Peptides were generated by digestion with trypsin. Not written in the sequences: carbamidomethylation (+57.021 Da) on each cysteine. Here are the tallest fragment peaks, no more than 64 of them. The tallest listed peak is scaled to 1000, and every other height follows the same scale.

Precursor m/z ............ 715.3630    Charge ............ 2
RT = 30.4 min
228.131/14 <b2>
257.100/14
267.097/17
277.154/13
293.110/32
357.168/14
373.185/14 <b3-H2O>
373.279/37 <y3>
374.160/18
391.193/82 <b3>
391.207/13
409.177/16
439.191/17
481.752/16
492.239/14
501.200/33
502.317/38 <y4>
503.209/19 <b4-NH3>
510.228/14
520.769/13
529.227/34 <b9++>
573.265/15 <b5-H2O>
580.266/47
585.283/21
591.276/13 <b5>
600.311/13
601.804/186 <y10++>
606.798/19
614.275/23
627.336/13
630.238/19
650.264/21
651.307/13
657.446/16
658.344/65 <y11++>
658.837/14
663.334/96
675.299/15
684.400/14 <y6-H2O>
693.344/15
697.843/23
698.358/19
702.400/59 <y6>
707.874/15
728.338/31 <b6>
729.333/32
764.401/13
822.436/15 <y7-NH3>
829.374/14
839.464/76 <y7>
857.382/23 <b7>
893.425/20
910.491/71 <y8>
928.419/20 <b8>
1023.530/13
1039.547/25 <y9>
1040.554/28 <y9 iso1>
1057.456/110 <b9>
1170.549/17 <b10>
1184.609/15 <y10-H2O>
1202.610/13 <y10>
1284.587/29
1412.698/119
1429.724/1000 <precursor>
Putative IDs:
* NLYEAHEAEILK, probability 50%
* NLYEAHEAELLK, probability 50%
Measured neutral mass: 1428.711 Da